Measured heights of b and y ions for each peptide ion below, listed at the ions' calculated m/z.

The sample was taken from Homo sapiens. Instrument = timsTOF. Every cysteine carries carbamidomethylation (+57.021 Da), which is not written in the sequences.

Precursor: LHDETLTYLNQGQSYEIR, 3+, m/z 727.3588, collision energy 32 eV
[251.15]=30.4 [b2]
[288.20]=62.6 [y2]
[366.18]=53.2 [b3]
[398.20]=34.8 [y6++]
[417.25]=53.2 [y3]
[495.22]=20.9 [b4]
[543.78]=46.2 [b9++]
[547.76]=70.9 [y9++]
[580.31]=89.3 [y4]
[596.27]=35.4 [b5]
[600.80]=39.2 [b10++]
[604.31]=20.9 [y10++]
[664.83]=54.4 [b11++]
[667.34]=62.0 [y5]
[693.34]=100.0 [b12++]
[709.35]=49.4 [b6]
[736.36]=54.4 [y12++]
[757.37]=93.7 [b13++]
[795.40]=74.1 [y6]
[800.88]=86.7 [b14++]
[810.40]=63.3 [b7]
[843.43]=50.0 [y14++]
[852.42]=64.6 [y7]
[882.42]=36.1 [b15++]
[907.95]=98.1 [y15++]
[946.94]=21.5 [b16++]
[965.46]=28.5 [y16++]
[973.46]=28.5 [b8]
[980.48]=39.2 [y8]
[1003.48]=31.0 [b17++]
[1086.55]=98.1 [b9]
[1094.52]=45.6 [y9]
[1200.59]=28.5 [b10]
[1207.61]=20.9 [y10]

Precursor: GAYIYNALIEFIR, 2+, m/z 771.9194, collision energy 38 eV
[288.20]=8.0 [y2]
[292.13]=100.0 [b3]
[405.21]=60.4 [b4]
[435.27]=29.8 [y3]
[564.31]=79.0 [y4]
[568.28]=6.9 [b5]
[677.40]=47.3 [y5]
[682.32]=4.8 [b6]
[753.36]=22.9 [b7]
[790.48]=44.7 [y6]
[861.52]=42.1 [y7]
[866.44]=18.9 [b8]
[975.56]=60.7 [y8]
[979.52]=4.6 [b9]
[1108.57]=5.9 [b10]
[1138.63]=91.7 [y9]
[1251.71]=18.6 [y10]
[1255.64]=3.1 [b11]
[1368.72]=2.5 [b12]
[1414.77]=5.7 [y11]

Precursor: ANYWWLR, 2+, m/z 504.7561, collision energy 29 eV
[288.20]=7.5 [y2]
[349.15]=32.5 [b3]
[474.28]=100.0 [y3]
[535.23]=4.0 [b4]
[660.36]=91.1 [y4]
[823.42]=47.1 [y5]
[834.39]=9.4 [b6]
[937.47]=4.2 [y6]

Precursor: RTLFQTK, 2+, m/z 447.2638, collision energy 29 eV
[248.16]=26.7 [y2]
[258.16]=9.1 [b2]
[371.24]=62.3 [b3]
[376.22]=13.4 [y3]
[518.31]=100.0 [b4]
[523.29]=10.4 [y4]
[636.37]=25.8 [y5]
[646.37]=74.2 [b5]
[737.42]=5.6 [y6]
[747.41]=26.6 [b6]

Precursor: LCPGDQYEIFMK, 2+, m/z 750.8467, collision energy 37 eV
[274.12]=75.0 [b2]
[278.15]=29.0 [y2]
[371.17]=45.2 [b3]
[425.22]=24.6 [y3]
[428.20]=45.6 [b4]
[538.31]=27.2 [y4]
[667.35]=23.2 [y5]
[671.28]=25.0 [b6]
[830.41]=27.6 [y6]
[834.35]=25.4 [b7]
[958.47]=21.9 [y7]
[963.39]=11.4 [b8]
[1073.50]=27.2 [y8]
[1076.47]=53.1 [b9]
[1130.52]=22.4 [y9]
[1227.57]=100.0 [y10]

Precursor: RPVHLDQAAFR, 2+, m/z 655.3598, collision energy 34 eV
[490.29]=46.9 [b4]
[592.32]=66.3 [y5]
[718.40]=76.5 [b6]
[820.43]=45.9 [y7]
[917.50]=31.6 [b8]
[988.53]=23.5 [b9]
[1056.56]=23.5 [y9]
[1135.60]=35.7 [b10]
[1153.61]=100.0 [y10]

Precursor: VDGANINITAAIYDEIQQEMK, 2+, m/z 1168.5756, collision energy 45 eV
[278.15]=57.8 [y2]
[570.29]=43.3 [b6]
[663.31]=100.0 [y5]
[684.33]=71.1 [b7]
[797.42]=62.2 [b8]
[898.46]=34.4 [b9]
[1183.53]=53.3 [y9]
[1316.68]=58.9 [b13]
[1367.65]=88.9 [y11]

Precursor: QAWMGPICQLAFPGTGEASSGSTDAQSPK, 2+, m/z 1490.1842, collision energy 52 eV
[244.17]=100.0 [y2]
[331.20]=34.0 [y3]
[530.29]=65.4 [y5]
[944.41]=81.7 [b8]
[1064.49]=52.9 [y11]
[1185.55]=51.6 [b10]
[1321.59]=20.9 [y14]
[1576.71]=40.5 [y17]